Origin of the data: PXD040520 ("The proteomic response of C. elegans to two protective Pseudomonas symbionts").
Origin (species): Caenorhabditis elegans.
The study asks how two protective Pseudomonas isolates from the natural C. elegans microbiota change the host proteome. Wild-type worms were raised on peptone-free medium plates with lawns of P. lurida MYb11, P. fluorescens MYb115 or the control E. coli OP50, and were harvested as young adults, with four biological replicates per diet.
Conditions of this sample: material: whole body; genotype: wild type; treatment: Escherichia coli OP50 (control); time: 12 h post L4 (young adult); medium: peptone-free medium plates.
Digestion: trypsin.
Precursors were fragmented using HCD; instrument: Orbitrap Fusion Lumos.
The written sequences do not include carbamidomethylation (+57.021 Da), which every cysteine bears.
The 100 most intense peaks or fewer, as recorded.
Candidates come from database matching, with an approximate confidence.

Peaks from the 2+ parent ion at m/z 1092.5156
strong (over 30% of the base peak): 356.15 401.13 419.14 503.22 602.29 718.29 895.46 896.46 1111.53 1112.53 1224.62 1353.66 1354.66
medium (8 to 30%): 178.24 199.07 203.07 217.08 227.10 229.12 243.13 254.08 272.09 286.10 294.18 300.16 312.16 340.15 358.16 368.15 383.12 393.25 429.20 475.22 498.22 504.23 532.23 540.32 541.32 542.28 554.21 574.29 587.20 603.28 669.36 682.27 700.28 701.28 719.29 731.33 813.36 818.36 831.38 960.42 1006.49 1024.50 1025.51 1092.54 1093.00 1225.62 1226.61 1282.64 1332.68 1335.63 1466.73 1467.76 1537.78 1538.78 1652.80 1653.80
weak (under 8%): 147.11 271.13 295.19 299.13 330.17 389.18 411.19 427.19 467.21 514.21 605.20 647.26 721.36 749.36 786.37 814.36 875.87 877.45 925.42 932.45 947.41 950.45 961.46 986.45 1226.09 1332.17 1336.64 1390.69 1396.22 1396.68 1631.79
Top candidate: DSSEIDALEISEPEEFVFK, probability 0.99
PTMs: none
Molecular formula: C97H146N20O37
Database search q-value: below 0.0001
Protein: Peptidase S9 prolyl oligopeptidase catalytic domain-containing protein (dpf-4, Q19086)
Location: 358-376
Taxon: Caenorhabditis elegans
Neutral mass: 2183.017 Da
Order not shown by the fragments: D1-S2, S3-E4, P13-E14
Explained peaks: 147.11 y1; 199.07 internal-SE-H2O; 203.07 b2; 217.08 internal-SE; 227.10 internal-EP; 229.12 internal-ID; 243.13 internal-EI; 272.09 b3-H2O; 294.18 y2; 295.19 y2 M+1; 300.16 internal-IDA; 312.16 internal-SEI-H2O; 330.17 internal-SEI; 340.15 internal-EID-H2O; 356.15 internal-EPE; 358.16 internal-EID; 393.25 y3; 401.13 b4-H2O; 419.14 b4; 503.22 internal-PEEF; 514.21 b5-H2O; 532.23 b5; 540.32 y4; 541.32 y4 M+1; 602.29 internal-PEEFV; 647.26 b6; 669.36 y5; 700.28 b7-H2O; 718.29 b7; 719.29 b7 M+1; 749.36 internal-PEEFVF; 813.36 b8-H2O; 814.36 b8-H2O M+1; 831.38 b8; 877.45 y7-H2O; 895.46 y7; 896.46 y7 M+1; 960.42 b9; 1006.49 y8-H2O; 1024.50 y8; 1025.51 y8 M+1; 1111.53 y9; 1112.53 y9 M+1; 1224.62 y10; 1225.62 y10 M+1; 1353.66 y11; 1354.66 y11 M+1; 1466.73 y12; 1537.78 y13; 1538.78 y13 M+1; 1652.80 y14; 1653.80 y14 M+1